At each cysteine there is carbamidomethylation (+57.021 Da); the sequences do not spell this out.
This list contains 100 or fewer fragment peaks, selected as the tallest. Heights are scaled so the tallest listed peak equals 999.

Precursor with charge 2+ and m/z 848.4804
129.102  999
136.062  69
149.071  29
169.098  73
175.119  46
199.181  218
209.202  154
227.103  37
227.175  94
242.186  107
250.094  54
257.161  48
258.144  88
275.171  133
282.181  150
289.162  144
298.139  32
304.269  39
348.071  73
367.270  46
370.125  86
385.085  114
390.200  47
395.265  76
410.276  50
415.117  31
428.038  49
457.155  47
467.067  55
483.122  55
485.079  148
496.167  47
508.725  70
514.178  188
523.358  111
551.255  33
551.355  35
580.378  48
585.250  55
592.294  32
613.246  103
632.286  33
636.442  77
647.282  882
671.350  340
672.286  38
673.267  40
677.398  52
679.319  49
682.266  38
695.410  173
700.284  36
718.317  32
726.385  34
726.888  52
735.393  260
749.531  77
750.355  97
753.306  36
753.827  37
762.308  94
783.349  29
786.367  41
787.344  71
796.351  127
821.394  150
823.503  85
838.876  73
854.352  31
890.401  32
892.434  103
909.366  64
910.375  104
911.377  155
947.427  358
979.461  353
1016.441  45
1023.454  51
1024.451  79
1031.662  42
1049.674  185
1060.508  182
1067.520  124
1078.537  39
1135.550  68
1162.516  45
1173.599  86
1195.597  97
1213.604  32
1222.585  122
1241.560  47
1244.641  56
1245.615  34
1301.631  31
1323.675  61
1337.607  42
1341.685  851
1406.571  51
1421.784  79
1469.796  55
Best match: IIKPALIGKDPCDQK, probability 0.99
Modified residues: only the fixed ones
Formula: C75H130N20O22S
Calculated monoisotopic mass: 1694.9389 Da
Explained intensity: 56%
Cleavages seen: 11 of 14
Protein match: Enolase 2 (ENO2, Q9BPL7)
Location: 73-87
Organism: Toxoplasma gondii
Order taken from the database: P11-C12, Q14-K15
Fragment ions:
- 129.102: y1-H2O
- 169.098: int PA
- 199.181: a2
- 227.175: b2
- 242.186: int IK
- 257.161: y2-H2O
- 258.144: y2-NH3
- 275.171: y2
- 282.181: int PAL
- 390.200: y3
- 395.265: b8-NH3(2+)
- 410.276: int IKPA
- 523.358: b5
- 580.378: int PALIGK
- 636.442: b6
- 647.282: y5
- 671.350: y12(2+)
- 726.385: y13-H2O(2+)
- 726.888: y13-NH3(2+)
- 735.393: y13(2+)
- 749.531: b7
- 762.308: y6
- 890.401: y7
- 947.427: y8
- 1031.662: b10-H2O
- 1049.674: b10
- 1060.508: y9
- 1173.599: y10
- 1244.641: y11
- 1323.675: y12-H2O
- 1341.685: y12
- 1421.784: b13
- 1469.796: y13

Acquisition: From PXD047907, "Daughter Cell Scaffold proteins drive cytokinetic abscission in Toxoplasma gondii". The biological source of the sample is Toxoplasma gondii GT1. Proteins were cut into peptides with trypsin. The instrument in this experiment was Q Exactive.